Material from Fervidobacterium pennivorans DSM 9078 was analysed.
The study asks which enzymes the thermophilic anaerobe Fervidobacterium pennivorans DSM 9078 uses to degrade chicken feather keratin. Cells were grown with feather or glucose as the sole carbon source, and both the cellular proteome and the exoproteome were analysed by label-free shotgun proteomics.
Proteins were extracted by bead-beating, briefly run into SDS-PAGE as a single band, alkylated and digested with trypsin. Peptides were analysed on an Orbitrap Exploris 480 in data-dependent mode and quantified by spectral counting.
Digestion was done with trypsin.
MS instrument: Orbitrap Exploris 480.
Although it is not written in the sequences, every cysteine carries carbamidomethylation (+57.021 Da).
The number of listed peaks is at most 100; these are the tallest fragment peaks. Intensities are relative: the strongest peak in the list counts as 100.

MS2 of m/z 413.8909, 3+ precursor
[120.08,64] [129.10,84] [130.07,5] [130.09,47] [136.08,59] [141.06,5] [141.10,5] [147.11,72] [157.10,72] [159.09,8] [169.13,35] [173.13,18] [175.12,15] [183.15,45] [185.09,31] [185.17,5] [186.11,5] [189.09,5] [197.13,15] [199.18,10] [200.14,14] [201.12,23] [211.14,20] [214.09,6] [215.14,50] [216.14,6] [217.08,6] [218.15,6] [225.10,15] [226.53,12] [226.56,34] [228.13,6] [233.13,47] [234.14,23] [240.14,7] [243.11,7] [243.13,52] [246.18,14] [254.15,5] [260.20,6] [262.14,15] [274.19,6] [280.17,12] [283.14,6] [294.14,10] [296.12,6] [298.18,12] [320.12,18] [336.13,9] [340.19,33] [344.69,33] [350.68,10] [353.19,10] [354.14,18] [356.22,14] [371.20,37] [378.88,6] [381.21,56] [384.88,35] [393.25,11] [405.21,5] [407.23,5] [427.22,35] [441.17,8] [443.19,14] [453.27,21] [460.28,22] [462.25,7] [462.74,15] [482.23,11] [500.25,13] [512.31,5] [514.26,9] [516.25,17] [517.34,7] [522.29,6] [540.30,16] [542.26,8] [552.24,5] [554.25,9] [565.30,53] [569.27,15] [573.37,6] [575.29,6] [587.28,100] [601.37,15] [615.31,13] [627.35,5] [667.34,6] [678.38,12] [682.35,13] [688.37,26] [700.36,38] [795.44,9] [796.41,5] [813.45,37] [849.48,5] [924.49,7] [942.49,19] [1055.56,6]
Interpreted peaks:
| m/z | ion |
|---|---|
| 147.11 | y1 |
| 234.14 | y2 |
| 371.20 | y3 |
| 186.11 | y3^2+ |
| 500.25 | y4 |
| 587.28 | y5 |
| 294.14 | y5^2+ |
| 700.36 | y6 |
| 350.68 | y6^2+ |
| 813.45 | y7 |
| 407.23 | y7^2+ |
| 942.49 | y8 |
| 384.88 | y10^3+ |
| 185.09 | b2 |
| 298.18 | b3 |
| 427.22 | b4 |
| 540.30 | b5 |
| 129.10 | y1-18 |
| 130.09 | y1-17 |
| 353.19 | y3-18 |
| 482.23 | y4-18 |
| 569.27 | y5-18 |
| 682.35 | y6-18 |
| 795.44 | y7-18 |
| 462.74 | y8-18^2+ |
| 280.17 | b3-18 |
| 522.29 | b5-18 |
| 157.10 | a2 |
| 512.31 | a5 |
| 336.13 | SEH-18 internal |
| 340.19 | PLE internal |
| 354.14 | SEH internal |
| 356.22 | LEL internal |
| 441.17 | SEHS internal |
| 453.27 | PLEL internal |
Proposed sequence: SPLELLSEHSK [almost certain, 99%]
Modified residues: none | Elemental formula: C54H90N14O19 | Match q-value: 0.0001 | Taxon: Fervidobacterium pennivorans | Observed mass: 1238.651 Da